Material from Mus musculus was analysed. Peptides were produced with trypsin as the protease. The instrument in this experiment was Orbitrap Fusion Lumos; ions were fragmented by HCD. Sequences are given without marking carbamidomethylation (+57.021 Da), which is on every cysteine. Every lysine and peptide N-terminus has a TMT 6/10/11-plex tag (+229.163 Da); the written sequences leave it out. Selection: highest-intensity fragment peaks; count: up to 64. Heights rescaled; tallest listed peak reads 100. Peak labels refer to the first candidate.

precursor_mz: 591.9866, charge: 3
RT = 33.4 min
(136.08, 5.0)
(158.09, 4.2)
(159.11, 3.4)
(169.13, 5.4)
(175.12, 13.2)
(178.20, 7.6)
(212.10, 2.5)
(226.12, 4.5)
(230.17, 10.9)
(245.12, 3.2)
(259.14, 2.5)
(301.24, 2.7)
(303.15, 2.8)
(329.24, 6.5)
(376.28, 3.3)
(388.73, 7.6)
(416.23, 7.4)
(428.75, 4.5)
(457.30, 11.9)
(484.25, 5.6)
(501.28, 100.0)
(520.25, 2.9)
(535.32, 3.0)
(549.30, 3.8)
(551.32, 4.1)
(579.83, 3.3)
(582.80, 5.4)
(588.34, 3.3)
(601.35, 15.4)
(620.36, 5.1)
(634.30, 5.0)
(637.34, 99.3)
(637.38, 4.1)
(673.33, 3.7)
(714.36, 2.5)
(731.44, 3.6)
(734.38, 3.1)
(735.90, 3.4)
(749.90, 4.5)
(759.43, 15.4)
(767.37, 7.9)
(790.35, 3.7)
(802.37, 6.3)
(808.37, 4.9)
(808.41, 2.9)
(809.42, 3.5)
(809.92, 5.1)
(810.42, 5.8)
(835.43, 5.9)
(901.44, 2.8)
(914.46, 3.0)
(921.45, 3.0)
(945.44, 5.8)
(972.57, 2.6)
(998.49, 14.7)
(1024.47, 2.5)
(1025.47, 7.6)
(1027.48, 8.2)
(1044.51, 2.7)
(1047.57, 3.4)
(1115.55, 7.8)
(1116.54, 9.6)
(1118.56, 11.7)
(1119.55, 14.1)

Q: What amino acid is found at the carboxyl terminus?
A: Arginine, symbol R.

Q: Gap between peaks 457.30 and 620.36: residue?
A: Gap 163.06: tyrosine (Y), residue mass 163.06.

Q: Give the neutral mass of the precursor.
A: M = (m/z − 1.00728) × 3 = 1772.938 Da.

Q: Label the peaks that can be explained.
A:
136.08,imm. Y
158.09,y1-NH3
175.12,y1
226.12,PQ internal
230.17,intact tag
259.14,y2-NH3
301.24,a1
329.24,b1
388.73,b4++
428.75,b5-NH3++
457.30,b2
484.25,y4-NH3
501.28,y4
551.32,b7++
579.83,b8++
620.36,b3
637.34,b9++
673.33,y6
714.36,y12-H2O++
749.90,b11++
759.43,b4-NH3
802.37,y7
901.44,y8
972.57,b6
998.49,y9

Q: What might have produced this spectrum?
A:
1. VQYRPVEGDPQTR, probability 99%

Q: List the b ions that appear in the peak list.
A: b1, b2, b3, b4, b6, b7, b8, b9 and b11.